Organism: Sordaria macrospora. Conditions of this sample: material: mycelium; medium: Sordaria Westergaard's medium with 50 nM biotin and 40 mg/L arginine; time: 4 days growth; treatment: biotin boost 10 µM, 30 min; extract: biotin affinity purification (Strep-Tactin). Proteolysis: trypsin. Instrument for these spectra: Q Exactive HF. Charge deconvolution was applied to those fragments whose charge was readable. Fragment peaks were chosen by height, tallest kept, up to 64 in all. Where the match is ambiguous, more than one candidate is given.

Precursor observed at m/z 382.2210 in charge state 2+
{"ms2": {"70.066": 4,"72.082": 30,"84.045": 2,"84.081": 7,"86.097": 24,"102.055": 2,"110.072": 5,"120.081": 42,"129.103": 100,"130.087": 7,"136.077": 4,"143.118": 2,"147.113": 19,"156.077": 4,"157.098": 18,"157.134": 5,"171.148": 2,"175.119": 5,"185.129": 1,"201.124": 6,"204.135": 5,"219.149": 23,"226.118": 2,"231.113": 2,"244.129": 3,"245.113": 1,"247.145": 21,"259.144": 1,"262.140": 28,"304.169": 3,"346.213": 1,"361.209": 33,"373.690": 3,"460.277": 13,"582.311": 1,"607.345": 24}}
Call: GVFVVDK
Confidence: almost certain, 99%
Mods: none
Chemical formula: C36H58N8O10
Theoretical neutral mass: 762.4276 Da
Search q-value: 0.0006
From protein: thioredoxin-dependent peroxiredoxin (SMACR_05546, A0A8S8ZXN1)
Location: 203-209
Measured neutral mass: 762.427 Da
Matched peaks: {"129.103": "a2", "120.081": "imm F", "361.209": "y3", "72.082": "imm V", "262.140": "y2", "607.345": "y5", "219.149": "int VF-CO", "247.145": "int VF", "147.113": "y1", "157.098": "b2", "460.277": "y4", "130.087": "y1-NH3", "84.081": "imm K-NH3", "244.129": "y2-H2O", "304.169": "b3", "346.213": "int VFV", "245.113": "y2-NH3"}